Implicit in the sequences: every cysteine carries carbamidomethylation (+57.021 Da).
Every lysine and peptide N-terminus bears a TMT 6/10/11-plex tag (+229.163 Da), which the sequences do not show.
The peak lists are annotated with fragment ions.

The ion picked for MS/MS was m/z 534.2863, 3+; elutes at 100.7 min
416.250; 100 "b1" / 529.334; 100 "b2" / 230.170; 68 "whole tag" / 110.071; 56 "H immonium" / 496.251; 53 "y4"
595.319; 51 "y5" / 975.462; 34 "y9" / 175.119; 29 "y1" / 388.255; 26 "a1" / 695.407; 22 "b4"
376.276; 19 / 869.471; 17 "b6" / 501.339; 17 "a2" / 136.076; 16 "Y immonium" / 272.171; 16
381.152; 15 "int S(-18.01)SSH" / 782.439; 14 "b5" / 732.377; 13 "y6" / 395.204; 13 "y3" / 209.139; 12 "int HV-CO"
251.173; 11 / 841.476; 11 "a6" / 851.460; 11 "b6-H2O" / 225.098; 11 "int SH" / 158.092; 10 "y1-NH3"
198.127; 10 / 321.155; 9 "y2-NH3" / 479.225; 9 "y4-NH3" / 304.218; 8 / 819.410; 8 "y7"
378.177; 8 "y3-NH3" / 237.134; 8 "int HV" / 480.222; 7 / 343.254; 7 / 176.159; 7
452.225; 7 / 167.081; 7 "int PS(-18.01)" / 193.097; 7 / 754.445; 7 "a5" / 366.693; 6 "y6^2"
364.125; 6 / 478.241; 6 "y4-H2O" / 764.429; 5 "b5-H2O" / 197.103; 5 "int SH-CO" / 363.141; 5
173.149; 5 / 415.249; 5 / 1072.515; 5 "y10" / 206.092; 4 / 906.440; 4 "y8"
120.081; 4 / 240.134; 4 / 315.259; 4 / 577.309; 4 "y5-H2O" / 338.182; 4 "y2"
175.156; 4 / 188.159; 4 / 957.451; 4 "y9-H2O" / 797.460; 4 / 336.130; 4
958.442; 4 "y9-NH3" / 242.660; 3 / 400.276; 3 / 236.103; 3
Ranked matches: {"WLPS(-18.01)SSHVTGYR": "85%", "anything else": "15%"}
Formula: C71[13C]4H110N19[15N]O19; Calculated mass: 1599.8361 Da; Precursor mass error: +0.6 ppm; Matched intensity: 83%; Cleavages seen: 11 of 11; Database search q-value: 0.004; Observed mass: 1599.837 Da; Order not fixed by the main ion series: none

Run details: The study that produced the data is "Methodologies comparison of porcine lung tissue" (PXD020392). Organism(s): Sus scrofa domesticus. Sample details: material: lung tissue; tmt mix: control and hydrogen sulfide inhalation lung samples; fraction: fraction 4. Digested with trypsin. The fragmentation method was HCD, and the measurements were made on Orbitrap Fusion Lumos.